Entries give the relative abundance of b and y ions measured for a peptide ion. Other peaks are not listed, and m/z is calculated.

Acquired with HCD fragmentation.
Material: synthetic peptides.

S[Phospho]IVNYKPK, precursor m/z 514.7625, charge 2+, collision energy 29
147.1128 16 y1
244.1656 48 y2
281.0897 7 b2
372.2605 17 y3
374.7213 43 y6++
380.1581 4 b3
431.2633 3 y7++
535.3239 30 y4
649.3668 100 y5
748.4352 91 y6
861.5193 6 y7

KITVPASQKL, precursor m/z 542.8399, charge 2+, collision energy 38
132.1019 2 y1
242.1863 13 b2
260.1969 30 y2
270.1812 2 b5++
322.1923 2 y6++
343.2340 7 b3
388.2554 6 y3
442.3024 19 b4
475.2875 17 y4
546.3246 6 y5
610.3923 4 b6
643.3774 100 y6
742.4457 7 y7
825.4828 6 b8
843.4935 17 y8
956.5775 6 y9

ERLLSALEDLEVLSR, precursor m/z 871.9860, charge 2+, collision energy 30
175.1190 22 y1
262.1510 4 y2
286.1510 17 b2
375.2350 4 y3
474.3035 27 y4
512.3191 4 b4
635.3379 6 b11++
716.4301 80 y6
807.4647 100 y14++
831.4570 18 y7
912.5149 14 b8
960.4996 4 y8
1027.5419 77 b9
1073.5837 14 y9
1140.6259 5 b10
1144.6208 12 y10
1231.6528 23 y11
1269.6685 31 b11
1344.7369 6 y12
1368.7369 6 b12
1457.8210 19 y13

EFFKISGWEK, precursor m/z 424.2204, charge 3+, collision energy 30
147.1128 27 y1
231.6210 2 y3++
277.1183 3 b2
303.6477 4 y5++
424.2372 40 y7++
462.2347 19 y3
497.7715 27 y8++
519.2562 64 y4
571.3057 4 y9++
606.2882 100 y5
719.3723 69 y6
847.4672 9 y7

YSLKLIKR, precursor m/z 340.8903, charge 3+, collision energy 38
175.1190 70 y1
251.1026 1 b2
265.1947 2 y4++
303.2139 24 y2
329.2421 8 y5++
385.7842 1 y6++
416.2980 50 y3
529.3820 100 y4
657.4770 51 y5
770.5611 1 y6